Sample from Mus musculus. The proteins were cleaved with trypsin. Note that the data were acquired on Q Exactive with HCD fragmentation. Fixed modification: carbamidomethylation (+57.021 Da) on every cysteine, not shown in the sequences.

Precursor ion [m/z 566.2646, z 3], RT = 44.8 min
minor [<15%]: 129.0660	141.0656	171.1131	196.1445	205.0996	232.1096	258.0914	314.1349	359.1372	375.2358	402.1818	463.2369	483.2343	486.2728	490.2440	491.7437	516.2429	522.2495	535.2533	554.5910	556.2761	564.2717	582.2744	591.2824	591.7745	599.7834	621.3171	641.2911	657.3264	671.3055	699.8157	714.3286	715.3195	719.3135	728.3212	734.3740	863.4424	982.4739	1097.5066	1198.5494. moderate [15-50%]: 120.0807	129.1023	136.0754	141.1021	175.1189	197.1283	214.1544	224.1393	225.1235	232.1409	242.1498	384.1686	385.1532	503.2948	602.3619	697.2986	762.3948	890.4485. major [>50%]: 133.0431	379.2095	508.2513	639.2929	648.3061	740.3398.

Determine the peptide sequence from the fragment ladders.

Precursor at m/z 566.2646 and 3+, hence neutral mass 1695.772 Da.

y series | from C-terminus | start H2O + H+ (19.018):
y1 175.1189: +156.1011 = R
y2 232.1409: +57.0220 = G
y3 379.2095: +147.0686 = F
y4 508.2513: +129.0418 = E
y5 639.2929: +131.0416 = M
y6 740.3398: +101.0469 = T
y? 982.4739: +242.1341 = maybe E + L/I, or K + N; order not shown
y? 1097.5066: +115.0327 = D
y? 1198.5494: +101.0428 = T
Difference between MH+ and the last y ion: 498.23 = a gap of unknown composition

b ions in order from the N-terminus, measured from a proton (1.007):
b2 242.1498: +241.1425 = maybe L/I + Q; order not shown
b3 402.1818: +160.0320 = C(+57.02)

Across the two ladders, b 402.1818 to the complement of y 1198.5494: 97.06 = P

Putting the steps together: [241.1425 Da]CPTD[242.1341 Da]TMEFGR. This is not a full sequence.

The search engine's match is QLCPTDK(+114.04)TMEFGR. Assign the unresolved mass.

The gap of 241.1425 is QL, calculated 241.143.
The gap of 242.1341 is K(+114.04), calculated 242.138.
Whole peptide: calculated 1695.771 Da, measured 1695.772.

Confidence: 99%
Identified fragments:
mz,ion
639.2929,y5
133.0431,immonium C(cam)
740.3398,y6
508.2513,y4
648.3061,y10++
379.2095,y3
214.1544,a2
385.1532,b3-NH3
175.1189,y1
384.1686,b3-H2O
242.1498,b2
232.1409,y2
697.2986,b6-H2O
120.0807,immonium F
224.1393,b2-H2O
225.1235,b2-NH3
1097.5066,y8
728.3212,y11++
314.1349,int. PTD
1198.5494,y9
719.3135,y11-H2O++
556.2761,int. PTDK(+114.04)
402.1818,b3
490.2440,y4-H2O
982.4739,y7
491.7437,y7++
599.7834,y9++
359.1372,int. CPT
483.2343,y7-NH3++
258.0914,int. CP
582.2744,b5-H2O